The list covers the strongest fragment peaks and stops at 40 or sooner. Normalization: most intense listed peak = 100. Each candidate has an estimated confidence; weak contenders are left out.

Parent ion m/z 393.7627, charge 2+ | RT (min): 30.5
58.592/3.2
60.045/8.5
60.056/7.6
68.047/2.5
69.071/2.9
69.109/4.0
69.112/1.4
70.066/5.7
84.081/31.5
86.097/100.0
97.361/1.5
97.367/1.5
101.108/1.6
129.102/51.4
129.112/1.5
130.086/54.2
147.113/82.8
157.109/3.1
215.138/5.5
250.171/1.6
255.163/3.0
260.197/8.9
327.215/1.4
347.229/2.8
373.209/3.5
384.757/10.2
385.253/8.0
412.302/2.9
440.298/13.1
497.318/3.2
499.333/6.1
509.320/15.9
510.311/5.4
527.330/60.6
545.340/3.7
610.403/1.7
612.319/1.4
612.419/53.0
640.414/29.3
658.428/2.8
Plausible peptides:
  RLGLSIK (99%)
Mods: none; Precursor mass error: -1.9 ppm; Protein: 30S ribosomal protein S1 (Pden_3786, A1B8K8); Location: 530-536; Protein's organism: Paracoccus denitrificans; Residues whose order the peaks leave open: R1-G3
Peak annotations:
60.05  imm. S
84.08  imm. K-NH3
86.10  imm. L/I
101.11  imm. K
129.10  y1-H2O
129.11  a1
130.09  y1-NH3
147.11  y1
255.16  b5-H2O++
260.20  y2
327.22  b3
347.23  y3
384.76  parent-H2O++
385.25  parent-NH3++
412.30  a4
440.30  b4
499.33  a5
509.32  b5-H2O
527.33  b5
612.42  a6
640.41  b6

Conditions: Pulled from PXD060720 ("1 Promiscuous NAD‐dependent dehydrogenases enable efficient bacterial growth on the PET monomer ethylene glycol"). The sample under study is from Paracoccus denitrificans SD1. Recorded for this sample: material: cells. The protease used was trypsin. MS2 spectra: HCD, acquired on Orbitrap Exploris 480.